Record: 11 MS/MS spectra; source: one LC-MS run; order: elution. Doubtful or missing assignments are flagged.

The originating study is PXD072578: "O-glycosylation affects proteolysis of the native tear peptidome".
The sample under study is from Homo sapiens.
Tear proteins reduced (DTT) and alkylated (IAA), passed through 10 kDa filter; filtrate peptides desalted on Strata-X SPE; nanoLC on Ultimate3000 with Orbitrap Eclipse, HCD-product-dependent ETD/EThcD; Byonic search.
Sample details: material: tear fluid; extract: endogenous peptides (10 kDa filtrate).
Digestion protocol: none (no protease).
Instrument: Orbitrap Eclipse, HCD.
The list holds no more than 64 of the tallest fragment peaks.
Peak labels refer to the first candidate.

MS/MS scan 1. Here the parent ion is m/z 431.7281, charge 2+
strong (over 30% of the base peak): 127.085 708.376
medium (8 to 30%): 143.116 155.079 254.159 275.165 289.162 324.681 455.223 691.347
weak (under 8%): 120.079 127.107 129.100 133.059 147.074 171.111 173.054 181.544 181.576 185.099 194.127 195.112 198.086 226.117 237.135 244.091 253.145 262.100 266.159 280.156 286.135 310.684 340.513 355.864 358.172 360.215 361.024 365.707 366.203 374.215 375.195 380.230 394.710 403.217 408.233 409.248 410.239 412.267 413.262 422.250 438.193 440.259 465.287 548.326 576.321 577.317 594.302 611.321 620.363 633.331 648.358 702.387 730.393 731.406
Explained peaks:
m/z 133.059: y2
m/z 358.172: y4
m/z 455.223: y5
m/z 611.321: y6
m/z 708.376: y7
m/z 403.217: y8++
m/z 155.079: b2
m/z 408.233: b4
m/z 253.145: b5++
m/z 730.393: b7
m/z 365.707: b7++
m/z 244.091: y3-NH3
m/z 438.193: y5-NH3
m/z 594.302: y6-NH3
m/z 691.347: y7-NH3
m/z 394.710: y8-NH3++
m/z 127.085: a2
m/z 195.112: internal PP
m/z 226.117: internal PQ
m/z 254.159: internal PR
m/z 576.321: internal PRPPQ
Ranked matches: {"GPPRPPQGG": "95%"}
PTMs: none
Mass error: -4.7 ppm
Share of listed intensity explained: 64%
Order taken from the database: P6-Q7

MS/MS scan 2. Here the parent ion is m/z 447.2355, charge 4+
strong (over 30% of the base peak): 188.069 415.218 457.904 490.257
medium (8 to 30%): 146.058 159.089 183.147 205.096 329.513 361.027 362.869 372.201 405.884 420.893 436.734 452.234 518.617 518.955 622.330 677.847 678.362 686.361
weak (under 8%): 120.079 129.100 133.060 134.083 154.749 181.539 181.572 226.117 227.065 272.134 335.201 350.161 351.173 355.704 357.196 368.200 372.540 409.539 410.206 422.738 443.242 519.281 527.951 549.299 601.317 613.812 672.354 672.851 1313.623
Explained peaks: none
Ranked matches: unknown

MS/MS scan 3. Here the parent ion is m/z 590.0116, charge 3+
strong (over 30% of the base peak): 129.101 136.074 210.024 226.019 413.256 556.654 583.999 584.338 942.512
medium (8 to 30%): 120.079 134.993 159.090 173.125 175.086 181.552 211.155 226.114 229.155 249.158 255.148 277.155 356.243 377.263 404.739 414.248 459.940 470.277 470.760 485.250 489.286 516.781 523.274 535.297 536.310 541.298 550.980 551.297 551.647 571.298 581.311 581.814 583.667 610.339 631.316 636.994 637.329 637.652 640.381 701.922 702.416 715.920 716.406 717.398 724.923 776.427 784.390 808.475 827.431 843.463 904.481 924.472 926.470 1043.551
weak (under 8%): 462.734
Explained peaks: none
Ranked matches: none found

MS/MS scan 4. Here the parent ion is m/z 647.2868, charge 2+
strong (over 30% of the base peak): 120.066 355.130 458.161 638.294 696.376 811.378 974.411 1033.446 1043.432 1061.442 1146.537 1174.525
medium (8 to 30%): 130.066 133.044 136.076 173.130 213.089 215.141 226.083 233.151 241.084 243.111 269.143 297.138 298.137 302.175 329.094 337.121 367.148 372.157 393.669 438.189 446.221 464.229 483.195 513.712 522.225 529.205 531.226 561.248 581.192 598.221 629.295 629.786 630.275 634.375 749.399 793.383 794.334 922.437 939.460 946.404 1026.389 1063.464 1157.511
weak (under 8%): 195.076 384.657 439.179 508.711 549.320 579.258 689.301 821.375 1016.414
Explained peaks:
m/z 120.066: y1
m/z 233.151: y2
m/z 696.376: y6
m/z 939.460: y8
m/z 241.084: b2
m/z 355.130: b3
m/z 483.195: b4
m/z 598.221: b5
m/z 974.411: b8
m/z 1061.442: b9
m/z 531.226: b9++
m/z 1174.525: b10
m/z 215.141: y2-H2O
m/z 302.175: y3-H2O
m/z 793.383: y7-H2O
m/z 922.437: y8-NH3
m/z 337.121: b3-H2O
m/z 581.192: b5-NH3
m/z 1043.432: b9-H2O
m/z 522.225: b9-H2O++
m/z 1157.511: b10-NH3
m/z 579.258: b10-NH3++
m/z 213.089: a2
m/z 1033.446: a9
m/z 1146.537: a10
m/z 638.294: precursor-H2O++
m/z 243.111: internal NQ
m/z 372.157: internal ENQ
m/z 464.229: internal GRYS
m/z 136.076: imm. Y
Ranked matches: {"(pyro)-QENQDGRYSLT": "98%"}
PTMs: cyclisation to pyroglutamate on the N-terminus
Mass error: -3.3 ppm
Share of listed intensity explained: 61%
Organism: Homo sapiens
Order taken from the database: Q1-E2, G6-Y8

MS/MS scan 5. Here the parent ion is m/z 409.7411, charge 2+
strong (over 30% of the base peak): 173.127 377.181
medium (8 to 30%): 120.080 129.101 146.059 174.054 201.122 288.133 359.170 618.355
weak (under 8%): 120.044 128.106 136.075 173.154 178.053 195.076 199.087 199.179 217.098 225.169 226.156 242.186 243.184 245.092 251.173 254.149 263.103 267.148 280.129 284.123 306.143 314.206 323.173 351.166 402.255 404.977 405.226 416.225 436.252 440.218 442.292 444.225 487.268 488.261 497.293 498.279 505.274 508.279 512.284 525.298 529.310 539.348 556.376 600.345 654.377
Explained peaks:
m/z 280.129: y3
m/z 377.181: y4
m/z 505.274: y5
m/z 618.355: y6
m/z 201.122: b2
m/z 314.206: b3
m/z 539.348: b5
m/z 359.170: y4-H2O
m/z 173.127: a2
m/z 226.156: internal KP
m/z 242.186: internal LK
m/z 120.080: imm. F
Ranked matches: {"SLLKPGGF": "80%"}

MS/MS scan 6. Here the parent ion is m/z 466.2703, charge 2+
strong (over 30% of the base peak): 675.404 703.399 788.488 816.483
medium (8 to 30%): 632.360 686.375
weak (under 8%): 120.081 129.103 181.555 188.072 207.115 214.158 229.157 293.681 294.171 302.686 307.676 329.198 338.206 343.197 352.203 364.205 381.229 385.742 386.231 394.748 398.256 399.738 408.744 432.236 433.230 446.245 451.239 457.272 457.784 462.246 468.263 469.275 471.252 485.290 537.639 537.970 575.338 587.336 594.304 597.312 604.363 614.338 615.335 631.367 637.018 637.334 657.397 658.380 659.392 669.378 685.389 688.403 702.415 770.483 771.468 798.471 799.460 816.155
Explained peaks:
m/z 229.157: y2
m/z 398.256: b3
m/z 485.290: b4
m/z 632.360: b5
m/z 703.399: b6
m/z 352.203: b6++
m/z 816.483: b7
m/z 408.744: b7++
m/z 381.229: b3-NH3
m/z 468.263: b4-NH3
m/z 615.335: b5-NH3
m/z 307.676: b5-H2O++
m/z 685.389: b6-H2O
m/z 686.375: b6-NH3
m/z 343.197: b6-H2O++
m/z 798.471: b7-H2O
m/z 799.460: b7-NH3
m/z 399.738: b7-H2O++
m/z 214.158: a2
m/z 604.363: a5
m/z 675.404: a6
m/z 788.488: a7
m/z 457.272: precursor-H2O++
m/z 120.081: imm. F
Ranked matches: {"QLRSFALP": "90%"}
PTMs: none
Mass error: -2.8 ppm
Share of listed intensity explained: 82%
Organism: Homo sapiens
Order taken from the database: Q1-R3

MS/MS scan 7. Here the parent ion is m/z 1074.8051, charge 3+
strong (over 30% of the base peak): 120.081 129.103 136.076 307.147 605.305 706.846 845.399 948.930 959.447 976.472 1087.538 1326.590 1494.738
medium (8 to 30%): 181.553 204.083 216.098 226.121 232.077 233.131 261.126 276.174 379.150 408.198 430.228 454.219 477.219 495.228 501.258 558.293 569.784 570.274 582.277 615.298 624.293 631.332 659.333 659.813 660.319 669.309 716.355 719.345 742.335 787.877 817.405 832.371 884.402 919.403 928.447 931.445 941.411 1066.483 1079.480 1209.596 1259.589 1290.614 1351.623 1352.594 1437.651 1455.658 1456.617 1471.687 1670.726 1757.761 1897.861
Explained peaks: none
Ranked matches: none found

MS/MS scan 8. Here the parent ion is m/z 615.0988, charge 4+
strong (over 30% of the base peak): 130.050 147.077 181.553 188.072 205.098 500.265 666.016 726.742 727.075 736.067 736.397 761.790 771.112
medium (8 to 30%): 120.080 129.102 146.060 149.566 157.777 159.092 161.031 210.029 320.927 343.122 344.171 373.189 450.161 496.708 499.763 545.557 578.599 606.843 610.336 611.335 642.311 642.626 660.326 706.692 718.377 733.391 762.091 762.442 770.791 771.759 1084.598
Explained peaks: none
Ranked matches: none found

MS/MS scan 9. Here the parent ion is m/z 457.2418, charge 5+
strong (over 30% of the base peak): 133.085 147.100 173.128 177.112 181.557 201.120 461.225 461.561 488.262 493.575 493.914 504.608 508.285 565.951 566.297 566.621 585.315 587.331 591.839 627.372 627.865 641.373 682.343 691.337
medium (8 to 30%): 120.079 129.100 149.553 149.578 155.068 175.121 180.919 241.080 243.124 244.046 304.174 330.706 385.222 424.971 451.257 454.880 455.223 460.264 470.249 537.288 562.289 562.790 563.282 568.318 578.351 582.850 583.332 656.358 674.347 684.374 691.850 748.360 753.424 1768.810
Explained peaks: none
Ranked matches: unknown

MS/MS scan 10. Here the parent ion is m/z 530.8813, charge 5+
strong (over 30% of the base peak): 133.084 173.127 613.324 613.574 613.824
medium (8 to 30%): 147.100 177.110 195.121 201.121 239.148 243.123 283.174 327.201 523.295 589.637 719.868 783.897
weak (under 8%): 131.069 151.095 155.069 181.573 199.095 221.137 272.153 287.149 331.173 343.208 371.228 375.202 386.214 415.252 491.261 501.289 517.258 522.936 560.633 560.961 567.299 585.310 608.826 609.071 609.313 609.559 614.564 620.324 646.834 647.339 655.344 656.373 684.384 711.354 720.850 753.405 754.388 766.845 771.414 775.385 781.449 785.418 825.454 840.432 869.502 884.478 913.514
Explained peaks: none
Ranked matches: not identified

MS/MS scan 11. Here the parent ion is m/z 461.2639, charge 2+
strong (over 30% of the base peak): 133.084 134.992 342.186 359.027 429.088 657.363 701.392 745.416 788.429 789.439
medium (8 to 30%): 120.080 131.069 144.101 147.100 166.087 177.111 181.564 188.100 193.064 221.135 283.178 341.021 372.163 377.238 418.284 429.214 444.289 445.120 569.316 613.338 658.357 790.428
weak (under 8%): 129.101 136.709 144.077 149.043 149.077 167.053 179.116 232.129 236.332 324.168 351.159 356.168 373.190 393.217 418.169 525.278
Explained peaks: none
Ranked matches: no reliable match